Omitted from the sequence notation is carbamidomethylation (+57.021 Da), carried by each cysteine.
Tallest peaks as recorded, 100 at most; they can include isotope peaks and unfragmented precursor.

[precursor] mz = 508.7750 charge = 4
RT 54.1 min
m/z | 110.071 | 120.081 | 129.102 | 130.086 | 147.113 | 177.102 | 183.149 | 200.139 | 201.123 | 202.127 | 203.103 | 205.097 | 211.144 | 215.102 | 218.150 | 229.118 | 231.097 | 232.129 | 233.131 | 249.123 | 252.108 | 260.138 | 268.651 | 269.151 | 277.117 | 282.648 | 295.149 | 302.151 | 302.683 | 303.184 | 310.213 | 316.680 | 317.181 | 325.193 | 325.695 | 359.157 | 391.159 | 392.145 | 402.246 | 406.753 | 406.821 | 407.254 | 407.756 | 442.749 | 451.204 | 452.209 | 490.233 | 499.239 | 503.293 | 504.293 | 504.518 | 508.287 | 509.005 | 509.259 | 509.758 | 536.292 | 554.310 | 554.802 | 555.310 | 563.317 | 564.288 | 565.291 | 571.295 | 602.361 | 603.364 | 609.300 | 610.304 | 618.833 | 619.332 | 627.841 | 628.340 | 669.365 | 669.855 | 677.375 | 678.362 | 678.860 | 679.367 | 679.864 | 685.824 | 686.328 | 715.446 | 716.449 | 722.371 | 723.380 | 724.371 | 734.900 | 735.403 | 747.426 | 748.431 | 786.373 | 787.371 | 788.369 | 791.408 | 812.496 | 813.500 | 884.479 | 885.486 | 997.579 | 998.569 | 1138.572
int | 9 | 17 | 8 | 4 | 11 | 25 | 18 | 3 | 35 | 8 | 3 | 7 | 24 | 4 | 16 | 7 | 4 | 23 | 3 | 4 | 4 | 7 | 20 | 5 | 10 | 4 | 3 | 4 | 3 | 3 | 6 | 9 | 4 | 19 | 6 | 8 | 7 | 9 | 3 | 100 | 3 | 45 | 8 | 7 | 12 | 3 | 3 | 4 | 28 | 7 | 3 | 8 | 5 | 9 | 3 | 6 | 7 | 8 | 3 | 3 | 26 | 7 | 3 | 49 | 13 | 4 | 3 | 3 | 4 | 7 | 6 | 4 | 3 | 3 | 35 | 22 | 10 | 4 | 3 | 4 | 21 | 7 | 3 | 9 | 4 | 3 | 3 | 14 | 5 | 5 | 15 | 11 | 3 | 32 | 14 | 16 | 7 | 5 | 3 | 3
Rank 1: AQHNLLTEQIHSLSIEAK
Assignment confidence: very strong
Lower-ranked matches: none found
Formula: C88H146N26O29
Matched intensity: 32%
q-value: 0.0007
Source protein: Golgin B1 (Golgb1, G3V6A8)
Protein's organism: Rattus norvegicus
Neutral mass: 2031.071 Da
Order not fixed by the main ion series: A1-N4, Q9-I10, S12-E16
Peak annotations:
ion	m/z
H immonium	110.071
y1-H2O	129.102
y1-NH3	130.086
y1	147.113
y2-H2O	200.139
y2-NH3	201.123
y2-NH3+i	202.127
y2	218.150
b5^2	282.648
int. TEQ	359.157
y8^2	442.749
b4	451.204
b4+i	452.209
prec-NH3^4	504.518
a5	536.292
y10-H2O^2	554.310
y10-NH3^2	554.802
y10^2	563.317
b5	564.288
b5+i	565.291
y11-H2O^2	618.833
y11-H2O^2+i	619.332
y11^2	627.841
y11^2+i	628.340
y12-NH3^2	669.855
b6	677.375
y12^2	678.362
y12^2+i	678.860
y12^2+2i	679.367
y12^2+3i	679.864
y13^2	734.900
y13^2+i	735.403
y7	747.426
y7+i	748.431
y8	884.479
y8+i	885.486
Further peaks fit a co-eluting peptide: GFPLVTVQR (2+), giving b2 205.097, b3 302.151, y3 402.246, y4 503.293, y5 602.361, y6 715.446, y7 812.496

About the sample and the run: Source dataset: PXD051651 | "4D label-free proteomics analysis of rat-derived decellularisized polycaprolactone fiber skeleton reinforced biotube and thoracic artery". The sample derives from Rattus norvegicus. Protein cleavage by trypsin. MS instrument: Orbitrap Fusion | fragmentation: HCD.